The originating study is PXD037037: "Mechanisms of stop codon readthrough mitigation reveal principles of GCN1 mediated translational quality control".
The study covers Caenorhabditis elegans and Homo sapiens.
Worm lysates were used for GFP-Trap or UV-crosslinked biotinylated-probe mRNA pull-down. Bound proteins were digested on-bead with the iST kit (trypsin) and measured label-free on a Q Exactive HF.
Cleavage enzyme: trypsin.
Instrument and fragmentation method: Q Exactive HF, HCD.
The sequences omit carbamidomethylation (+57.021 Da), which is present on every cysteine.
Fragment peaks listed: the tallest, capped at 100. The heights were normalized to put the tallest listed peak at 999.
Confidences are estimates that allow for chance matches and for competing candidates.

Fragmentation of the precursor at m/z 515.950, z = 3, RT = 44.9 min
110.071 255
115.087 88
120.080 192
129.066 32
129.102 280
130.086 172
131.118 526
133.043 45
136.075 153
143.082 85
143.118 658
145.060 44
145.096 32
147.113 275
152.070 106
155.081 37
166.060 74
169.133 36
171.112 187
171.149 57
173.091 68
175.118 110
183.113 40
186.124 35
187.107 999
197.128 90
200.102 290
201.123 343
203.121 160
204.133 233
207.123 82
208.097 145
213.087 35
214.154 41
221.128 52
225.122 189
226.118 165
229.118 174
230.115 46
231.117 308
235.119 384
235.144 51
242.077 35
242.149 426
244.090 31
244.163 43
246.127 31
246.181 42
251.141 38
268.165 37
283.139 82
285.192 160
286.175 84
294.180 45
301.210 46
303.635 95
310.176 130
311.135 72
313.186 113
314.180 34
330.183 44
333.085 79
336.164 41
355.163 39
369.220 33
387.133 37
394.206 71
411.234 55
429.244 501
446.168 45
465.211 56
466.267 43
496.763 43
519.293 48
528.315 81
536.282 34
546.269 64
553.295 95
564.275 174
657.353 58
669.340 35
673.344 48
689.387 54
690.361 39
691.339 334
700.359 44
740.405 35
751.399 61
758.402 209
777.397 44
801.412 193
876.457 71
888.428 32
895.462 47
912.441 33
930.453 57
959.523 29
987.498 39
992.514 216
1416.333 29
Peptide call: LQAAGLPHTEVPQGK
Estimated probability: 0.99
Formula: C68H112N20O21
Bonds covered: 10 of 14
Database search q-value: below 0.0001
Precursor neutral mass: 1544.828 Da
Stretches of unproven order: L1-Q2, A4-L6, P12-Q13
Fragment annotation:
y2-NH3	187.107
y4	429.244
b2	242.149
AAG internal	200.102
y1-H2O	129.102
y1	147.113
imm H	110.071
y2	204.133
y9	992.514
y7	758.402
b2-NH3	225.122
PHTEV internal	564.275
y1-NH3	130.086
a3	285.192
b3	313.186
PQG internal	283.139
y5	528.315
y6	657.353
PHTE internal	465.211
y4-H2O	411.234
y8	895.462
y9^2	496.763
a2	214.154
PHT internal	336.164
GLP internal	268.165
y2-H2O	186.124
y3-H2O	314.180
Likely also present: VETFSGVYK (2+), giving b2 229.118, y2 310.176, y4 466.267, y5 553.295, y7 801.412, y8 930.453